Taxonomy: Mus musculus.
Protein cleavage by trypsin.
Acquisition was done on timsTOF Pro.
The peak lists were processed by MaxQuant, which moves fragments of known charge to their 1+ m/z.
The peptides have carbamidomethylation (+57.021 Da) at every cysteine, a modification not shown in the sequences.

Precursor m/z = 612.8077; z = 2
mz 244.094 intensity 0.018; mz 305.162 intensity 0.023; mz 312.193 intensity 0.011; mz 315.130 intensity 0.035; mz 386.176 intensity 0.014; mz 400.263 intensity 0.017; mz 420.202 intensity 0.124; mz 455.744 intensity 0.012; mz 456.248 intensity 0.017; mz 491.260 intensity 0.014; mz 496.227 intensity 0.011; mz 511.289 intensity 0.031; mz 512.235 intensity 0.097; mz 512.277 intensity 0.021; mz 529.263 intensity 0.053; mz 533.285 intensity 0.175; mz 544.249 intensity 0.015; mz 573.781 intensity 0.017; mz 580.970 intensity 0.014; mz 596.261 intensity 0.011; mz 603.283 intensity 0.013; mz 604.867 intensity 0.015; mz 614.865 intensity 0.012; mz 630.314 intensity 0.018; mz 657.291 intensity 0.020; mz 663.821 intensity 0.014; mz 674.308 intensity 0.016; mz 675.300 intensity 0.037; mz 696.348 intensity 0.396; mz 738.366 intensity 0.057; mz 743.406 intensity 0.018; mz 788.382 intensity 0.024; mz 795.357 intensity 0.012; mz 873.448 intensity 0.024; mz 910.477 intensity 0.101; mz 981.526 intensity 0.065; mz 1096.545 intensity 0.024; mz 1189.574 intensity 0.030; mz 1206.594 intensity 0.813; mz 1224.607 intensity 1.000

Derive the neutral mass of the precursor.
Using (m/z − 1.00728) × 2, the mass is 1223.601 Da.

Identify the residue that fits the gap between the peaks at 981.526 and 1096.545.
The step is 115.019; aspartate (D) has residue mass 115.027 and matches it.

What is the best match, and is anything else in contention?
QDAK(hib)YLNMR
Match confidence: 0.90
Could also be: n/a

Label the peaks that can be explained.
1224.607 p | 696.348 y5 | 533.285 y4 | 420.202 y3 | 910.477 y6 | 512.235 b4-NH3 | 981.526 y7 | 529.263 b4 | 675.300 b5-NH3 | 315.130 b3 | 788.382 b6-NH3 | 1096.545 y8 | 244.094 b2 | 674.308 b5-H2O | 491.260 y7^2 | 455.744 y6^2

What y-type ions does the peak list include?
y3, y4, y5, y6, y7 and y8.

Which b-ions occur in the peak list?
b2, b3 and b4.